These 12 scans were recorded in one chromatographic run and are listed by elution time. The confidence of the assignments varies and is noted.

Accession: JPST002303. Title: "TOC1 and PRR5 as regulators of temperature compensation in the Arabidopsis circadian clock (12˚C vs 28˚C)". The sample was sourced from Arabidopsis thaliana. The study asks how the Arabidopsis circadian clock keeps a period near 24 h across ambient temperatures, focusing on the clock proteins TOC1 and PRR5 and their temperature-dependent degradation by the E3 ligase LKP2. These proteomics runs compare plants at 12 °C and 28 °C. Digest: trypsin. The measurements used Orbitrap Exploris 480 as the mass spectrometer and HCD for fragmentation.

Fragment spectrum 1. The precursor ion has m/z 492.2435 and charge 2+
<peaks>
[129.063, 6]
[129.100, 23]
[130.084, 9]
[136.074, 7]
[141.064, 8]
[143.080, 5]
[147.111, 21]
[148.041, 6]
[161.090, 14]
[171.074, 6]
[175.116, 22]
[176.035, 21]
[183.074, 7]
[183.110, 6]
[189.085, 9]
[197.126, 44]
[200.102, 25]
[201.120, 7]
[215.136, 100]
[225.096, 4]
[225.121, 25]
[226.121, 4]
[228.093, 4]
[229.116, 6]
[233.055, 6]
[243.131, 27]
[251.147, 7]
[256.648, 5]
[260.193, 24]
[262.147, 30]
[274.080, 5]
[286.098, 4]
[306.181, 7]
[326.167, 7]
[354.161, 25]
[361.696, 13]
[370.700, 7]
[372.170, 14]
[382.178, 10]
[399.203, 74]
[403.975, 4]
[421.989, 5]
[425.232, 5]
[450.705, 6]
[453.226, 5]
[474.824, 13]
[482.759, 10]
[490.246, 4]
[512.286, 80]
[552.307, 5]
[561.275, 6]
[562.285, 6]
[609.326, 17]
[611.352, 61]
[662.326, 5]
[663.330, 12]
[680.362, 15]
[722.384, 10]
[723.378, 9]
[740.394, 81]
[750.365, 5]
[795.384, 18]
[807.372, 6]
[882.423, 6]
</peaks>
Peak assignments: y1 (175.116), y4 (552.307), y5 (609.326), y6 (680.362), y7 (795.384), y8 (882.423), b2 (189.085), y6-NH3 (663.330), b2-H2O (171.074), b3-H2O (286.098), a2 (161.090), imm Y (136.074)
Suggested sequence: TSDAGYLTR, 0.90
Further peaks fit a co-eluting peptide: ELEVIHSR (2+, m/z 491.77): b2 (243.131), y2 (262.147), b3 (372.170), y3 (399.203), y4 (512.286), y5 (611.352), y6 (740.394)

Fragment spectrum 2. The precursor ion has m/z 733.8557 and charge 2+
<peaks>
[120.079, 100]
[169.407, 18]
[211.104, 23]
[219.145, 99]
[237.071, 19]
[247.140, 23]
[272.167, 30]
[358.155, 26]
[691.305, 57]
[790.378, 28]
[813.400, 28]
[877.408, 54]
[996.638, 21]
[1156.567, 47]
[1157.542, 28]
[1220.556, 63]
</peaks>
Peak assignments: y2 (272.167), y6 (691.305), y7 (790.378), y8 (877.408), y12 (1220.556), b2 (247.140), a2 (219.145), imm F (120.079)
Suggested sequence: FVGGTQSVSM[Oxidation]NAPR, 0.90

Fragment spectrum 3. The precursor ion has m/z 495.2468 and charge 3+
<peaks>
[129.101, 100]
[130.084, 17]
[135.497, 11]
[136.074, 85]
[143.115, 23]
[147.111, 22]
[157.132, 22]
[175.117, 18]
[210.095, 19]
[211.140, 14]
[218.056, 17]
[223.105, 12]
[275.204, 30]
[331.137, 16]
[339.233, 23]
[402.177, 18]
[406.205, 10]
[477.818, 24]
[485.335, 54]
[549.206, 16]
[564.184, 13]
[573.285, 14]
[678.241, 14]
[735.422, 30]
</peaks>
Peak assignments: y1 (147.111), y2 (275.204), y4 (485.335), y6 (735.422), b2 (218.056), b3 (331.137), b4 (402.177), b5 (549.206), b6 (678.241), y1-H2O (129.101), y1-NH3 (130.084), int. PI (211.140), int. PIK (339.233), imm Y (136.074)
Suggested sequence: C[Carbamidomethyl]GIAM[Oxidation]EASYPIKK, 0.99

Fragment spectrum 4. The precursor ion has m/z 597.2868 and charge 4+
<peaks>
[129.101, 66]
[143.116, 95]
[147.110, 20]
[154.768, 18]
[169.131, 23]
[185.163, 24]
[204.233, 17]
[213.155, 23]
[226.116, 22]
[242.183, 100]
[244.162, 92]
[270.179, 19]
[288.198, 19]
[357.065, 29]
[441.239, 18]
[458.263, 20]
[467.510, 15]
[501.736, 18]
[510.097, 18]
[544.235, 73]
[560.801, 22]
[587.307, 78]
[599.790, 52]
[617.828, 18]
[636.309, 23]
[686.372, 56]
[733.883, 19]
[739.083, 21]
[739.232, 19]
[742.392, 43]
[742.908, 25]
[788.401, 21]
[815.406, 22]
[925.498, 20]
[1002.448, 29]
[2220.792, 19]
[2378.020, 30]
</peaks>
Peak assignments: y1 (147.110), y2 (244.162), y9^2 (501.736), y11^2 (599.790), b4 (458.263), b5 (587.307), b6 (686.372), b7 (815.406), y1-H2O (129.101), b4-NH3 (441.239)
Suggested sequence: SRTIEVEEDEPVKEGEEGEPK, 0.90

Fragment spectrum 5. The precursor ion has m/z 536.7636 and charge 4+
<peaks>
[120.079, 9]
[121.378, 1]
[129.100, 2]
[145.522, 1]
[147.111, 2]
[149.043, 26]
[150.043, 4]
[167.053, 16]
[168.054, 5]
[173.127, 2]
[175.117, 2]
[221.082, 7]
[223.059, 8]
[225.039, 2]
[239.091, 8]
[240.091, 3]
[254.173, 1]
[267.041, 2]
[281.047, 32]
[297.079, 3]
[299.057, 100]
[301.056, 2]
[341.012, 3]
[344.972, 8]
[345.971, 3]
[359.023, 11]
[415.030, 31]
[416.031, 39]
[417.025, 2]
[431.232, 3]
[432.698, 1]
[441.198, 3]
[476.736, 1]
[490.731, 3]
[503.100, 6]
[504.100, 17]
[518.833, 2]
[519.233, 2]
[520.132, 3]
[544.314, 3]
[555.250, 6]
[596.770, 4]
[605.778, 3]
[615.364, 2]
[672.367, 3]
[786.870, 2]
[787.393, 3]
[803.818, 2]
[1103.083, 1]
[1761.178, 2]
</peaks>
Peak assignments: y1 (175.117), y3 (431.232), y4 (544.314), y5 (672.367), y6 (787.393), b9^2 (441.198), b10^2 (490.731), b11^2 (555.250), b12^2 (605.778), b12-H2O^2 (596.770), imm F (120.079)
Suggested sequence: HSGRPGGMTVETFDQLQQR, 0.90

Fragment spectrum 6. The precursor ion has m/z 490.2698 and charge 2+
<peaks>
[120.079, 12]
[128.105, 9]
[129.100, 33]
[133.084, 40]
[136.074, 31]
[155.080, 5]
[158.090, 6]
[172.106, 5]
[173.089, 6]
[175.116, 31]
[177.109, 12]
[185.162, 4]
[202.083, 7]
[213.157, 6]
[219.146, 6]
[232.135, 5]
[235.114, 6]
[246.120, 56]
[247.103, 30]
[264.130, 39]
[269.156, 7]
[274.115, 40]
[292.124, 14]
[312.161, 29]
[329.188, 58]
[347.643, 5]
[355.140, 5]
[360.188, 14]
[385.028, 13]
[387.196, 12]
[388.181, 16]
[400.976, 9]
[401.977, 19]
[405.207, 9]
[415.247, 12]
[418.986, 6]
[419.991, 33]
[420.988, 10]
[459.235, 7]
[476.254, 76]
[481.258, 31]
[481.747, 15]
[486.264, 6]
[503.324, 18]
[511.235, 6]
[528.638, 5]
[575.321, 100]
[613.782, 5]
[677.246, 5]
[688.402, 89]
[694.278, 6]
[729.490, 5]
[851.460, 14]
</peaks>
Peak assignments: y1 (175.116), y2 (232.135), y3 (329.188), y4 (476.254), y5 (575.321), y6 (688.402), y7 (851.460), b2 (292.124), b3 (405.207), y1-NH3 (158.090), y3-NH3 (312.161), b2-H2O (274.115), b3-H2O (387.196), b3-NH3 (388.181), b4-H2O (486.264), a2 (264.130), parent-H2O^2 (481.258), parent-NH3^2 (481.747), int. PG (155.080), int. IV-CO (185.162), int. IV (213.157), imm F (120.079), imm Y (136.074)
Suggested sequence: QYIVFPGR, 0.99

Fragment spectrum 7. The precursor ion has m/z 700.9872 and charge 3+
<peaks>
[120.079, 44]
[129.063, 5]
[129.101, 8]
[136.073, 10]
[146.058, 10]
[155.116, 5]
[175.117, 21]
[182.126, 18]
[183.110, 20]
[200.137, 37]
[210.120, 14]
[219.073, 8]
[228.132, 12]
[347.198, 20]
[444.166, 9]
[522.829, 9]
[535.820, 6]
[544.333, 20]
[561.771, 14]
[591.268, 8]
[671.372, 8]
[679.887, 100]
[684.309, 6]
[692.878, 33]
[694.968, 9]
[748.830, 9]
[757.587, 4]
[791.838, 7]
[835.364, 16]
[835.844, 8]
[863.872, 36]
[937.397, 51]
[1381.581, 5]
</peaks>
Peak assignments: y1 (175.117), y3 (347.198), y5 (591.268), y9^2 (561.771), y13^2 (791.838), y14^2 (835.364), y15^2 (863.872), y16^2 (937.397), b2 (228.132), b2-H2O (210.120), a2 (200.137), parent-H2O^3 (694.968), imm F (120.079)
Suggested sequence: QVFGSSEEDEFRVEDTAR, 0.90

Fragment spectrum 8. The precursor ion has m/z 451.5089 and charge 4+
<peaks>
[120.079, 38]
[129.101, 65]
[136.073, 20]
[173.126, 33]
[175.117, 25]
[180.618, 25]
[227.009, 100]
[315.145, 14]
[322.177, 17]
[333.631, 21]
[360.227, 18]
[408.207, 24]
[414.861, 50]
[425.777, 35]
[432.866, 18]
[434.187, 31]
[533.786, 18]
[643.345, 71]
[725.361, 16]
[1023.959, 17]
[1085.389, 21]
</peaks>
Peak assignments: y1 (175.117), y3^2 (180.618), y6 (643.345), y6^2 (322.177), imm F (120.079)
Suggested sequence: KSLSINEFLKPADGKR, 0.60 or none of these, 0.40

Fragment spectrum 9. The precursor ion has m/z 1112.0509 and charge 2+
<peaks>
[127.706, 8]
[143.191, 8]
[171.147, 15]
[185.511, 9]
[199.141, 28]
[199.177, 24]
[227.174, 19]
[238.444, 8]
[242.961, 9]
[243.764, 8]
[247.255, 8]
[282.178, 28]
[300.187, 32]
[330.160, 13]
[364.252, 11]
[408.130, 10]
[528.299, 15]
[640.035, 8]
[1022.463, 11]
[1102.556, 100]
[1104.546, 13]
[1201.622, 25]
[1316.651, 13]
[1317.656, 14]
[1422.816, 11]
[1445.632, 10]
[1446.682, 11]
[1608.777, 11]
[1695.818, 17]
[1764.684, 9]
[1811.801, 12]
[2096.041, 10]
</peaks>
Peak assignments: y10 (1102.556), y11 (1201.622), y12 (1316.651), y14 (1608.777), b2 (199.141), b3 (300.187), b5 (528.299), b9 (1022.463), b3-H2O (282.178), a2 (171.147), int. TID (330.160), y12 isotope (1317.656)
Suggested sequence: VVTIDSYEDVPENSEASLKK, 0.90

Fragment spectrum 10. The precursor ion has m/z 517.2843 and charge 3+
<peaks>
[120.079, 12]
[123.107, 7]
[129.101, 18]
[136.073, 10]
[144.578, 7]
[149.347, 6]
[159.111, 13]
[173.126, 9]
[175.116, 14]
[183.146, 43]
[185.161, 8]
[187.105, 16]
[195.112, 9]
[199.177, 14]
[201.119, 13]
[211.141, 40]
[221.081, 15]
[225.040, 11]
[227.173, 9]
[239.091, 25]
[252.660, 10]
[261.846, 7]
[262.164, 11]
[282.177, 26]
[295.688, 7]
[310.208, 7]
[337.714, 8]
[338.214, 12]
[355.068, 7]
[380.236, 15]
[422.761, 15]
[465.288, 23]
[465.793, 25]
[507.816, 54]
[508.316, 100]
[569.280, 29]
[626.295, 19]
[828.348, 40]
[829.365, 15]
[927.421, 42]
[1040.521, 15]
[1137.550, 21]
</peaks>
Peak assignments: y1 (175.116), y4 (626.295), y6 (828.348), y7 (927.421), y9 (1137.550), y9^2 (569.280), b2 (187.105), b3-H2O (282.177), a2 (159.111), int. PLV (310.208), imm Y (136.073)
Suggested sequence: VSLLPLVSDYC[Carbamidomethyl]KR, 0.90

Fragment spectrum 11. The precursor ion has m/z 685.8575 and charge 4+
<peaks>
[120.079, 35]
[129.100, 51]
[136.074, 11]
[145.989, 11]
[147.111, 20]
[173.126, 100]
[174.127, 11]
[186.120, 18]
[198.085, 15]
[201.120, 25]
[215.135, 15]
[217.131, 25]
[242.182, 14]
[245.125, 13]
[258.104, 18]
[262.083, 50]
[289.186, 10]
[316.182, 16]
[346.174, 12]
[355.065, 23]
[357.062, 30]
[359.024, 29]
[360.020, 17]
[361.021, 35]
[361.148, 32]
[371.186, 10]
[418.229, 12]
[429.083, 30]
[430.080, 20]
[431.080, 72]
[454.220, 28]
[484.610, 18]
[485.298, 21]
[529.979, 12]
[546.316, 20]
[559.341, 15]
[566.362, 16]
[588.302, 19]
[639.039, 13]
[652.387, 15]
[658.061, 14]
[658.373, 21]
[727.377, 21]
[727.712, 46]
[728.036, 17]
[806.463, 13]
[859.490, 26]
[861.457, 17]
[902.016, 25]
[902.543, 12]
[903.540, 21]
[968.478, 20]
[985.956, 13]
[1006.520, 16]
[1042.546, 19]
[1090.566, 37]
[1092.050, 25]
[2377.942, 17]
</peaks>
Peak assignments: y1 (147.111), y3 (289.186), y4 (418.229), y5 (546.316), y7 (806.463), y19^2 (1090.566), y19^3 (727.377), b2 (201.120), y1-H2O (129.100), a2 (173.126), int. PFT (346.174), int. M[Oxidation]NV (361.148), imm F (120.079), y19^3 isotope (727.712)
Suggested sequence: SLM[Oxidation]NVPFTLEKSELEAEFIKEAAK, 0.90

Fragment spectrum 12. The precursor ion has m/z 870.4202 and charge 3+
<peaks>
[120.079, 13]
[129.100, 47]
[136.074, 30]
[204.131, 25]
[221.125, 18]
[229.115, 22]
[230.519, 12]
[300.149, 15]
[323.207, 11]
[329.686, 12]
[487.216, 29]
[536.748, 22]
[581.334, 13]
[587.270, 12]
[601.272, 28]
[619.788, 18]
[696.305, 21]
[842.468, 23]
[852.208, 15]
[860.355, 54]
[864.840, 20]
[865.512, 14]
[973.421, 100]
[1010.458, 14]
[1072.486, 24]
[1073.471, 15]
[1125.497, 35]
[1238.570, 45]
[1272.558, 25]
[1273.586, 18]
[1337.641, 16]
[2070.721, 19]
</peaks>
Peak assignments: y2 (204.131), y6 (696.305), y9 (1010.458), y10 (1125.497), y11 (1238.570), y11^2 (619.788), y12 (1337.641), b7 (860.355), b8 (973.421), b8^2 (487.216), b9 (1072.486), b9^2 (536.748), b10^2 (601.272), b11 (1272.558), y1-H2O (129.100), int. VEA (300.149), imm Y (136.074)
Suggested sequence: C[Carbamidomethyl]REEDLGLVEAVLDDAKEEYAGK, 0.90